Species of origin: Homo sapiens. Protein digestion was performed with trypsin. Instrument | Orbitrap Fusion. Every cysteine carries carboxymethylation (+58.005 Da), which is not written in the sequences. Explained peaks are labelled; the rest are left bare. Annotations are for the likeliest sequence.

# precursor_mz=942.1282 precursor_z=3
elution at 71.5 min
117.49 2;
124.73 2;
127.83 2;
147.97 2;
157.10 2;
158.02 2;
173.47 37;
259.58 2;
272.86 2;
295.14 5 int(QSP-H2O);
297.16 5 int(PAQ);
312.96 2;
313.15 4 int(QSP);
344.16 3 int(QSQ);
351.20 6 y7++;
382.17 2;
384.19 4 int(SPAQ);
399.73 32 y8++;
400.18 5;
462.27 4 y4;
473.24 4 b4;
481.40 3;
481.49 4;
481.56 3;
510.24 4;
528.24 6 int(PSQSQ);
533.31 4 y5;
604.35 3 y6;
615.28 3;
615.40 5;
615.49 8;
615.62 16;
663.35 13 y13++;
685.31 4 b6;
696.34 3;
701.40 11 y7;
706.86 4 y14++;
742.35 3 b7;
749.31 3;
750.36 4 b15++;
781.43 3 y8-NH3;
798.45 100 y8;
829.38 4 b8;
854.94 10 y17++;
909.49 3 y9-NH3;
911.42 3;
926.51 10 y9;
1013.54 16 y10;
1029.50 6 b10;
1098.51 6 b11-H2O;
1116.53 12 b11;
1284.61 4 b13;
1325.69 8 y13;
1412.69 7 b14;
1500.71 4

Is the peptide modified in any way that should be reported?
None.

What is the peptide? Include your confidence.
TKDQPDGSSLSPAQSPSQSQPPAASSLR
Certainty: confident

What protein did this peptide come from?
Myosin phosphatase Rho-interacting protein (MPRIP, Q6WCQ1), residues 210 to 237.

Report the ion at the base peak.
That's y8 at m/z 798.45, in other words the last 8 residues (PPAASSLR), charge 1+.

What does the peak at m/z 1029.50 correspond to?
m/z 1029.50 is b10: the first 10 residues (TKDQPDGSSL), charge 1+.

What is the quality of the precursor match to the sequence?
Calculation gives m/z 942.1284, hence an error of -0.3 ppm.